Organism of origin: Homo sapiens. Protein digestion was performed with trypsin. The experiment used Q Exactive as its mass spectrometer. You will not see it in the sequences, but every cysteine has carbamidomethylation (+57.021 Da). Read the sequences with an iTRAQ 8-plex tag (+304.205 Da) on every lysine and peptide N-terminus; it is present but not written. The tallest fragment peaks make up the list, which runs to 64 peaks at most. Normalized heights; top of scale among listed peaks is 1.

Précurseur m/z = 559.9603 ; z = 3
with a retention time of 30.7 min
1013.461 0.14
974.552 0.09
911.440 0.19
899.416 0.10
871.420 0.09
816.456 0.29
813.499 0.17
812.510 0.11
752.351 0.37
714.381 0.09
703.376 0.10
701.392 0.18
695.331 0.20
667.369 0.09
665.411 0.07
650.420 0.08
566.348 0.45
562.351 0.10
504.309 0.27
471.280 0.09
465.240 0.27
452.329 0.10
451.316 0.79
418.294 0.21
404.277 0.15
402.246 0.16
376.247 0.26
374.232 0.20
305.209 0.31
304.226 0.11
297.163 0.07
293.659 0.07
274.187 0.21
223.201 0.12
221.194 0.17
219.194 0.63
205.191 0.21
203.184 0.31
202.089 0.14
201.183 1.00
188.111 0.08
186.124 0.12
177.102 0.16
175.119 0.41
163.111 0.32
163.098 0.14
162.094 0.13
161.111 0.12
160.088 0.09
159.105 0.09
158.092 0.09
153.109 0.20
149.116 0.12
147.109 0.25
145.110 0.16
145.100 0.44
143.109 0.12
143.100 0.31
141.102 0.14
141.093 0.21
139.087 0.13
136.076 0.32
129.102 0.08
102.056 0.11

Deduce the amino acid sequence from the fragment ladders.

A precursor at m/z 559.9603 with charge 3+ means a neutral mass of 1676.859 Da.

The y series is read from the C-terminus and starts from water plus a proton (19.018):
y1 451.316: +432.298 = K(+304.21)
y2 566.348: +115.032 = D
y3 665.411: +99.063 = V
How far from the last y ion to MH+? 1012.46 = a gap of unknown composition

Reading the b ions from the N-terminus, with a proton (1.007) as the start:
b1 465.240: +464.233 = C(+57.02) with the terminal +304.21
b3 695.331: +230.091 = a gap that could be E + T, or M + V
b4 752.351: +57.020 = G
b5 899.416: +147.065 = F
b6 1013.461: +114.045 = N
Final b -> MH+ less water: 646.39 = a gap of unknown composition

Reading, N- to C-terminus: C[230.091]GFNVDK (unresolved stretches are given as masses).

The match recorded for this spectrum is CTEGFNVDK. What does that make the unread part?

TE weighs 230.090, for the gap of 230.091.
Whole peptide: calculated 1676.865 Da, measured 1676.859.

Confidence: almost certain
Annotation: 451.316 is y1, 566.348 is y2, 665.411 is y3, 465.240 is b1, 695.331 is b3, 752.351 is b4, 899.416 is b5, 1013.461 is b6, 871.420 is a5, 102.056 is immonium E, 305.209 is cleaved tag